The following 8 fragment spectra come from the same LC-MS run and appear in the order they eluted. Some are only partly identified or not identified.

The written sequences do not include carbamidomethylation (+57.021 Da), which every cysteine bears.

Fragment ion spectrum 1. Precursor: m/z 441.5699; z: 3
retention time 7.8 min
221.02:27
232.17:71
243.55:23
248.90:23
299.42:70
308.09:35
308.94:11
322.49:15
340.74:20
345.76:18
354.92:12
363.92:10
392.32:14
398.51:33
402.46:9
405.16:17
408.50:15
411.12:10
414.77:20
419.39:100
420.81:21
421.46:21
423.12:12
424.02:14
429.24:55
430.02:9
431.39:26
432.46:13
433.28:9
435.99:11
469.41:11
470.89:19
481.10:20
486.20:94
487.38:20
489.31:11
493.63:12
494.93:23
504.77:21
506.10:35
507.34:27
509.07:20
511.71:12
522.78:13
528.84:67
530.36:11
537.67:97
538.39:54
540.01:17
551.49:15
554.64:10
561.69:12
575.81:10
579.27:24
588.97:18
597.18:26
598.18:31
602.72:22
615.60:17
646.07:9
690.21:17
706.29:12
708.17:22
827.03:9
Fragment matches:
- y4, 429.24
- y5 +G, 486.20
- y6^2 +E, 308.09
- y8^2 +TE, 423.12
- y10^2 +KT, 537.67
- b5, 579.27
- b6 +E, 708.17
- b7^2 +E, 419.39
- b11^2, 588.97
- b6-H2O, 690.21
- a2, 221.02
- y5+i, 487.38
Plausible peptides:
1. TFKTTEEGGKPK (confidence 0.99)
Chemical formula: C58H95N15O20; Source protein: Leucine--tRNA ligase (leuS, A0A2T5IKM5)

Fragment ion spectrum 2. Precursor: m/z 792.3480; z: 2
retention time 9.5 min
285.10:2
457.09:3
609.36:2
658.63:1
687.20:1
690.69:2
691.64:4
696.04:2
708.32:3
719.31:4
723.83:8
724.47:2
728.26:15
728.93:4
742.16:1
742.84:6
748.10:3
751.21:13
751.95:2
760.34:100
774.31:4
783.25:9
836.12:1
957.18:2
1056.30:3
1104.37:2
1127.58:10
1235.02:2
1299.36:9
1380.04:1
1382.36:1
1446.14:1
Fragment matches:
- y5, 609.36
- y6 +V, 708.32
- y9 +GYK, 1056.30
- y10 +A, 1127.58
- y12 +GD, 1299.36
- y13^2 +M(ox), 723.83
- b2 +HM(ox), 285.10
- b4 +GD, 457.09
- b7 +AGY, 748.10
- b10 +KVE, 1104.37
- b12^2 +M(ox)E, 690.69
- b13^2 +G, 719.31
- precursor-H2O^2, 783.25
Plausible peptides:
1. HM(ox)GDAGYKVEM(ox)EGK (confidence 0.99)
Chemical formula: C65H102N18O24S2; Source protein: Chaperone protein DnaK (dnaK, A0A2T5ILN3)

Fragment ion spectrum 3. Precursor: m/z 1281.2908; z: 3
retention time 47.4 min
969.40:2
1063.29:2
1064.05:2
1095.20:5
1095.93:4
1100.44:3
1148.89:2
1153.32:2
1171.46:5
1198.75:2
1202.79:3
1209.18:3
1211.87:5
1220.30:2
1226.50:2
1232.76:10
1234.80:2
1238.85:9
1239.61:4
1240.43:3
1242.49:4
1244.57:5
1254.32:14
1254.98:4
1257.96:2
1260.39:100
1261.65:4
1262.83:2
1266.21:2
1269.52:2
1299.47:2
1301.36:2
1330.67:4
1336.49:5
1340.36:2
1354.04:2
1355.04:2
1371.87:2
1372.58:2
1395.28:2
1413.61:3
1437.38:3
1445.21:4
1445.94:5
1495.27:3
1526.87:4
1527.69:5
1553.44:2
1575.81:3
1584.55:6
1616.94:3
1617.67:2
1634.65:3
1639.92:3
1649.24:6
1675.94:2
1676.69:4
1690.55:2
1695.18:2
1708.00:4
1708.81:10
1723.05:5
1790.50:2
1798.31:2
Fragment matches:
- y9, 1100.44
- y10 +A, 1171.46
- y11 +A, 1242.49
- y19^2, 1095.20
- y23^2, 1330.67
- y25^2 +TQ, 1445.21
- y26^2 +Y, 1526.87
- b24^2, 1371.87
- b29^2, 1708.00
- b32^3 +PLA, 1232.76
Plausible peptides:
1. ALTLFEDYTQEQVDHIVHEM(ox)ALAAMEQHM(ox)PLAK (confidence 0.75)
2. ALTLFEDYTQEQVDHIVHEM(ox)ALAAM(ox)EQHMPLAK (confidence 0.10)
Source protein: Aldehyde-alcohol dehydrogenase (C8U37_1337, A0A2T5I843)

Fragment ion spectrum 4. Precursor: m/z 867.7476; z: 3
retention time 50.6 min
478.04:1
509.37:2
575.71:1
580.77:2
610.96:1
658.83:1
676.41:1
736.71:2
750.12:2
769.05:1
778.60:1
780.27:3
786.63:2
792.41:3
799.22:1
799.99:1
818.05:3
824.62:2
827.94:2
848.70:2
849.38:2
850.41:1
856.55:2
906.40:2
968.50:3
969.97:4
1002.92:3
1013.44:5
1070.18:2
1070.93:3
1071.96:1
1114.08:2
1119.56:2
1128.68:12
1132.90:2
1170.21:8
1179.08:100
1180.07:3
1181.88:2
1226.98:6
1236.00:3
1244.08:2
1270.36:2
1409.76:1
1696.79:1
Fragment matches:
- y11, 1270.36
- y15, 1696.79
- y17^2 +EI, 969.97
- y18^2 +S, 1013.44
- y19^2 +D, 1070.93
- y20^2 +D, 1128.68
- y21^2 +T, 1179.08
- y21^3, 786.63
- b7, 792.41
- y20-H2O^2, 1119.56
- y21-H2O^2, 1170.21
Plausible peptides:
1. MITDDSEIVTIIFGEDSDEKESK (confidence 0.99)
Chemical formula: C110H177N25O45S; Source protein: DhaL domain-containing protein (C8U37_12628, A0A2T5IAE7)

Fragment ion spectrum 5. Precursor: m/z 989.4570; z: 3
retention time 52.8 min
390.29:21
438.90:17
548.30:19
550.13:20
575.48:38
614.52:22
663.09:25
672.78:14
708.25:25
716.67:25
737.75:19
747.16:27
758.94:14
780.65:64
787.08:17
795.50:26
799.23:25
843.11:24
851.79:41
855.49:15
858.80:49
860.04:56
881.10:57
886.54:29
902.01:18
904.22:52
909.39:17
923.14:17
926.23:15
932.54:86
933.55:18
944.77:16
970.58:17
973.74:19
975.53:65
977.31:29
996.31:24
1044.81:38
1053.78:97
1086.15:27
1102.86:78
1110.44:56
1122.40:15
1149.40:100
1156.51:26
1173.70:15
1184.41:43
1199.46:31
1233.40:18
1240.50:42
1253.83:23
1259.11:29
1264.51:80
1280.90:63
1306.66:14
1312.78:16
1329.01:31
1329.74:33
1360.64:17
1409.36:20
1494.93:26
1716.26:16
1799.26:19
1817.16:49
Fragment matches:
- y10, 1149.40
- y10^2, 575.48
- y11 +D, 1264.51
- y15^2, 858.80
- y16^2 +F, 932.54
- y18^2 +NE, 1053.78
- y19^2 +L, 1110.44
- b7, 747.16
- b14^2, 795.50
- b15^2 +I, 851.79
- b16^2 +D, 909.39
- y12-NH3, 1360.64
- b11-NH3, 1233.40
- b15-H2O^2 or b8-NH3, 843.11
Plausible peptides:
1. GNEMTDVLNEFPELIDPNTGESLM(ox)ER (confidence 0.90)
Chemical formula: C124H196N32O48S2; Source protein: V-type ATP synthase alpha chain (atpA, A0A2T5IRF4)

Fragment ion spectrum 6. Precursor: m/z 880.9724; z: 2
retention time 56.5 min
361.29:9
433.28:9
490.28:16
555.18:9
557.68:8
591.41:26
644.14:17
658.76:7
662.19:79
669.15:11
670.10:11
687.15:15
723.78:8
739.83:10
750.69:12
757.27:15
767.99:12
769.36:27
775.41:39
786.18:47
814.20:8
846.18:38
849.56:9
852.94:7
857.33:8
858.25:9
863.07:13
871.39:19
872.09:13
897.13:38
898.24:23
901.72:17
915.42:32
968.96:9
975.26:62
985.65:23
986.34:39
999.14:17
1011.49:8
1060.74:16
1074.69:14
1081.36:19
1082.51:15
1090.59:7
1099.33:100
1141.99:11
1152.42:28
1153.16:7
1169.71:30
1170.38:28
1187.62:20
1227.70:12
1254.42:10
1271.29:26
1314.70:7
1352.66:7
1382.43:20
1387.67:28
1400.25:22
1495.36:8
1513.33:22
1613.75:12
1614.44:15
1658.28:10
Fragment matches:
- y3 +ITK, 361.29
- y4 +E, 490.28
- y6 +AT, 662.19
- y7 +L, 775.41
- y8 +A, 846.18
- y9 +E, 975.26
- y11 +LV, 1187.62
- y12^2 +E, 658.76
- y13 +A, 1387.67
- y16^2 +NTT, 852.94
- b7, 687.15
- b8 +V, 786.18
- b9 +E, 915.42
- b10 +A, 986.34
- b11 +L, 1099.33
- b12 +A, 1170.38
- b13 +T, 1271.29
- b16 +EIT, 1614.44
- y6-H2O, 644.14
- y7-H2O, 757.27
- b7-H2O, 669.15
- b7-NH3, 670.10
- b9-H2O, 897.13
- b11-H2O, 1081.36
- b12-H2O, 1152.42
- b12-NH3, 1153.16
- b13-NH3, 1254.42
- b14-H2O, 1382.43
- b15-H2O, 1495.36
- precursor-H2O^2, 872.09
- b11-H2O+i, 1082.51
Plausible peptides:
1. GNTTAELVEALATEITK (confidence 0.99)
Chemical formula: C75H129N19O29; Source protein: Aldehyde-alcohol dehydrogenase (C8U37_1337, A0A2T5I843)

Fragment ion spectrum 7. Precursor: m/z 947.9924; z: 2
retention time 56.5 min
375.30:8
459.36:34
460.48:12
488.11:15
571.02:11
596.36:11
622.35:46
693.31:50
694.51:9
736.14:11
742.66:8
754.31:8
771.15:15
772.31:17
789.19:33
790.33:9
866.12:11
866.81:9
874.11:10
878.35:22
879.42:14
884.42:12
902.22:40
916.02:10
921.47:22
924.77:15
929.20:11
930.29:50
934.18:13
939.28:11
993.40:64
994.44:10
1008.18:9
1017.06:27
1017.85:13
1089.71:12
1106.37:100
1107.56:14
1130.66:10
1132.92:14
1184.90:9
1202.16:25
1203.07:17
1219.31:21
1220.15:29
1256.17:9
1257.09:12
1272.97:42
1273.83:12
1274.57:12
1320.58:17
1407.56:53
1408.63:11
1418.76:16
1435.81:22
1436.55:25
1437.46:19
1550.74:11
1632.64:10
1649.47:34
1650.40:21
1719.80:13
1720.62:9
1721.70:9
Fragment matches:
- y4, 459.36
- y5 +Y, 622.35
- y6 +A, 693.31
- y8 +NA, 878.35
- y9 +D, 993.40
- y10 +L, 1106.37
- y11 +L, 1219.31
- y12 +T, 1320.58
- y13 +S, 1407.56
- b4, 488.11
- b7 +STL, 789.19
- b8 +L, 902.22
- b13, 1436.55
- b14 +N, 1550.74
- b15 +V, 1649.47
- b7-H2O, 771.15
- b7-NH3, 772.31
- b8-H2O, 884.42
- b15-NH3, 1632.64
- y4+i, 460.48
- b7+i, 790.33
- y8+i, 879.42
- y9+i, 994.44
- y10+i, 1107.56
- y13+i, 1408.63
- b13+i, 1437.46
- b15+i, 1650.40
Plausible peptides:
1. M(ox)NLLSTLLDNAAYNVAR (confidence 0.99)
Chemical formula: C81H135N23O27S; Source protein: Phenylalanine--tRNA ligase beta subunit (pheT, A0A2T5IKM8)

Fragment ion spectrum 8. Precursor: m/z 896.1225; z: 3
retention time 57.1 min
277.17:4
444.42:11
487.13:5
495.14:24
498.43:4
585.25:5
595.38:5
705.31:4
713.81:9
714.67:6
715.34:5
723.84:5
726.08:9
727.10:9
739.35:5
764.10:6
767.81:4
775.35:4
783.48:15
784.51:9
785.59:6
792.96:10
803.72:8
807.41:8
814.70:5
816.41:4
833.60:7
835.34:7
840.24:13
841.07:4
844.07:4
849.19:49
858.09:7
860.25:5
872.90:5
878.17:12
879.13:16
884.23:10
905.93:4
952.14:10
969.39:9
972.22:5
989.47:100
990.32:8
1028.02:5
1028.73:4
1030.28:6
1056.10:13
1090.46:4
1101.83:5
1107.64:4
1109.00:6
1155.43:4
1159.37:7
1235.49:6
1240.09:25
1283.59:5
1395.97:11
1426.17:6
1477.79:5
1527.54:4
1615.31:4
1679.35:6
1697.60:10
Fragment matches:
- y8, 989.47
- y8^2, 495.14
- y10 +GI, 1159.37
- y12^2 +WT, 723.84
- b8, 858.09
- b13^2, 713.81
- b14 +T, 1527.54
- b14^2, 764.10
- b16 +GI, 1697.60
- b16^2, 849.19
- y8-NH3, 972.22
- y16-H2O^2, 905.93
- b15^2 or y6, 792.96
- b8-H2O or b16-H2O^2, 840.24
- b10 or y19-NH3^2, 1056.10
- y8+i, 990.32
Plausible peptides:
1. VTENDVAEVVALWTGIPVNQM(ox)EQK (confidence 0.90)
Chemical formula: C117H188N30O40S; Source protein: ATP-dependent Clp protease ATP-binding subunit ClpC (C8U37_12244, A0A2T5IC84)

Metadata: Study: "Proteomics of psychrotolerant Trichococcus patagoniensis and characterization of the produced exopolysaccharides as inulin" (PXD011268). Species of origin: Trichococcus patagoniensis. Experimental condition: strain: DSM 18806T; material: cells; treatment: growth at 30 °C; extract: French press lysate, in-gel tryptic digest; fraction: gel slice a. The proteins had been digested by trypsin. Spectra were acquired by CID fragmentation; the instrument was LTQ Orbitrap. Fragment masses are of low resolution, good to about 0.5 m/z.